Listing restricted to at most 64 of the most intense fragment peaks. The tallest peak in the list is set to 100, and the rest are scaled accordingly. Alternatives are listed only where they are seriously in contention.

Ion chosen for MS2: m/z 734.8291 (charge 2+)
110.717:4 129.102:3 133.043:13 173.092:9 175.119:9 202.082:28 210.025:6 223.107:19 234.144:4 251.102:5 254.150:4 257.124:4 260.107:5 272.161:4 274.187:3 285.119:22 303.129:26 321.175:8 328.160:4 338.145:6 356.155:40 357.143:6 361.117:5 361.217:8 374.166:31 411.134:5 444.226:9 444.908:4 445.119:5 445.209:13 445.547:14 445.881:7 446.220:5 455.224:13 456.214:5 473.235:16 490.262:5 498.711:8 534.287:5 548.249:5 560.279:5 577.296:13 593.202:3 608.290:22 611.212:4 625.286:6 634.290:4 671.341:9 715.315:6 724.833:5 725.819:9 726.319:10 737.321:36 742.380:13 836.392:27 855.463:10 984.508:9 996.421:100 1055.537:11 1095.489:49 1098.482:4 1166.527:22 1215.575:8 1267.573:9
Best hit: SNTAVC(+57.02)VC(+57.02)SESVR
Probability: 99%
Precursor error: -0.7 ppm; Explained intensity: 69%; Backbone bonds with an ion: 11 of 12; Measured neutral mass: 1467.644 Da; Order not shown by the fragments: S1-N2
Matched peaks:
immonium C(cam) 133.043
int. TA 173.092
y1 175.119
b2 202.082
int. TAV-H2O 254.150
int. VC(+57.02) 260.107
int. TAV 272.161
y2 274.187
b3-H2O 285.119
b3 303.129
b4-H2O 356.155
b4-NH3 357.143
y3 361.217
b4 374.166
b5-H2O 455.224
b5 473.235
y4 490.262
y8++ 498.711
y9++ 548.249
y5 577.296
y11-H2O++ 625.286
y11++ 634.290
precursor-H2O++ 725.819
precursor-NH3++ 726.319
y6 737.321
y7 836.392
y8 996.421
y9 1095.489
y10 1166.527
y11 1267.573
Probable second peptide in the scan: SYC(+57.02)AEIAHNVSSK (2+, m/z 733.34): y2 234.144, b2 251.102, y3 321.175, b3 411.134, y5 534.287, b5 611.212, y6 671.341, y7 742.380, y8 855.463, y9 984.508, y11 1215.575

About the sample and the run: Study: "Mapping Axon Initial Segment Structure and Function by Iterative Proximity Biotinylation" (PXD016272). Sample origin: Rattus norvegicus. The sample: strain: Sprague-Dawley; material: primary hippocampal neurons; extract: streptavidin pull-down of biotinylated proteins. The protein sample was treated with trypsin for digestion. Fragmentation | HCD.